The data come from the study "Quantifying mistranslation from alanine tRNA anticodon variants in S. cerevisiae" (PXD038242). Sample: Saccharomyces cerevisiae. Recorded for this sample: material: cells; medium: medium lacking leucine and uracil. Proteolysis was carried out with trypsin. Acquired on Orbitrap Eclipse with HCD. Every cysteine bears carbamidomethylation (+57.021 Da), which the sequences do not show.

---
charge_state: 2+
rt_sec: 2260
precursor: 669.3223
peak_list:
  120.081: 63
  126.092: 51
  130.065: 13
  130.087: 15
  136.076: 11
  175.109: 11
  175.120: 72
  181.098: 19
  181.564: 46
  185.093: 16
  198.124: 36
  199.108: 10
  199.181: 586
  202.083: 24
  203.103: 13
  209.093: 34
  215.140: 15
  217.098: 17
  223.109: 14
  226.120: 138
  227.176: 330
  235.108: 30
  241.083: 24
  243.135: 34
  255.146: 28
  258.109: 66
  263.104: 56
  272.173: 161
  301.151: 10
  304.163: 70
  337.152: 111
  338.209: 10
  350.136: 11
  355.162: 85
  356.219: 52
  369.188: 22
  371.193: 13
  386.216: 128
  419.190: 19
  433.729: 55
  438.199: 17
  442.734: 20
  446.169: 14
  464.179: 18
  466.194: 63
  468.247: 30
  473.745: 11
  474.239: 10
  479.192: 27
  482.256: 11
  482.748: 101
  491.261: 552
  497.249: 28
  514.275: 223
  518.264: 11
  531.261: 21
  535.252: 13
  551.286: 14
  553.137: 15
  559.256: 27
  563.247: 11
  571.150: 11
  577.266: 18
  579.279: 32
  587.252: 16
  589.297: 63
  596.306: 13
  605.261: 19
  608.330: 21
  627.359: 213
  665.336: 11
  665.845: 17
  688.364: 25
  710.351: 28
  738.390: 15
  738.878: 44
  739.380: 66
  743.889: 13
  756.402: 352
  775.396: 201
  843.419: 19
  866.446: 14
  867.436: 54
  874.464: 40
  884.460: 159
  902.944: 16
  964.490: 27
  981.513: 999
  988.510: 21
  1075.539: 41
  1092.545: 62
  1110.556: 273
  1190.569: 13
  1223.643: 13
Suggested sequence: FDSNVSVAVDER, 0.90
Theoretical neutral mass: 1336.6259 Da
Precursor error: +3.1 ppm
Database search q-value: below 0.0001
Species: Saccharomyces cerevisiae
Order not fixed by the main ion series: none
Fragment assignments: y(1) = 175.12; y(2) = 304.16; y(3) = 419.19; y(4) = 518.26; y(5) = 589.30; y(6) = 688.36; y(7) = 775.40; y(8) = 874.46; y(9) = 988.51; y(10) = 1075.54; y(11) = 1190.57; b(2) = 263.10; b(3) = 350.14; b(4) = 464.18; b(5) = 563.25; b(4)-H2O = 446.17; a(2) = 235.11; a(5) = 535.25; imm F = 120.08
Another precursor seems to contribute: LIEPQEIQNPR, 2+, precursor 668.87. Ions: b(2) = 227.18; y(2) = 272.17; b(3) = 356.22; y(3) = 386.22; y(4) = 514.28; y(5) = 627.36; y(6) = 756.40; y(7) = 884.46; y(8) = 981.51; y(9) = 1110.56; y(10) = 1223.64